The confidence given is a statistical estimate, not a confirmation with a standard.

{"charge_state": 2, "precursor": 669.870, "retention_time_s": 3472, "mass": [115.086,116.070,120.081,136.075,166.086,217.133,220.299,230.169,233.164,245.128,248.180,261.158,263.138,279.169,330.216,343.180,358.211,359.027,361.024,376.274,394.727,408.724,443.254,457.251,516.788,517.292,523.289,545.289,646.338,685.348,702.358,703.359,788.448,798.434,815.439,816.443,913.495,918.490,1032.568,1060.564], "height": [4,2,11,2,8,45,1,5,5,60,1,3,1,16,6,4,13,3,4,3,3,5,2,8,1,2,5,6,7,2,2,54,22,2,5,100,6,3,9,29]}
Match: [+229.1629]-EWTGLPFIF
Estimated confidence: confident, 99%
PTMs: a TMT 6/10/11-plex tag on the N-terminus; Chemical formula: C65[13C]4H96N11[15N]O15; Calculated monoisotopic mass: 1337.7223 Da; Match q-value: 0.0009; Source protein: Chorismate dehydratase (mqnA, A0ABX6NH79); Position in protein: 186-194
Labelled peaks: 816.443 (b5), 245.128 (PF internal), 703.359 (b4), 217.133 (PF-CO internal), 1060.564 (b7), 788.448 (a5), 279.169 (y2), 358.211 (LPF internal), 120.081 (Imm-F), 1032.568 (a7), 166.086 (y1), 646.338 (b3), 545.289 (b2), 913.495 (b6), 523.289 (y4), 230.169 (intact tag), 261.158 (y2-H2O), 685.348 (b4-H2O), 798.434 (b5-H2O), 517.292 (a2)

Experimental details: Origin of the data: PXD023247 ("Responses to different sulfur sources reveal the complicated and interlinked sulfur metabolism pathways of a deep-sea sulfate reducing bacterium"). Organism of origin: Oceanidesulfovibrio marinus. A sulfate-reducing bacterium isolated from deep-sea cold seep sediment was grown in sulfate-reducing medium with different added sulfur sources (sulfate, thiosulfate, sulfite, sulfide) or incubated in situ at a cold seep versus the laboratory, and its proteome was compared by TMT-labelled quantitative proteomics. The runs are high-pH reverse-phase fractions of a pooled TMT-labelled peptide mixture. The sample: run type: fraction series; strain: CS1; material: cells. Proteolysis was carried out with trypsin. Run on Q Exactive Plus, fragmented with HCD.